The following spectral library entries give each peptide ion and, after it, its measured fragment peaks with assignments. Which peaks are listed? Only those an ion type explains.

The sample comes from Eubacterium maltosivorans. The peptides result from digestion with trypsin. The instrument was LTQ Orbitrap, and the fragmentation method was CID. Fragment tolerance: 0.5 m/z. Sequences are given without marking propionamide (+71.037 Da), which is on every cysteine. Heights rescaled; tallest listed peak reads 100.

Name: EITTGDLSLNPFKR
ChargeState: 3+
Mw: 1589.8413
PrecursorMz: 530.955
Mz: [431.42, 465.69, 487.70, 564.96, 574.06, 589.27, 624.53, 674.92, 774.62]
RelativeIntensity: [15, 25, 12, 13, 61, 52, 37, 100, 15]
ion: ["y7²⁺", "b9²⁺", "y8²⁺", "y10-H2O²⁺", "y10²⁺", "a6", "y11²⁺", "y12²⁺", "y6"]
P(correct): 99%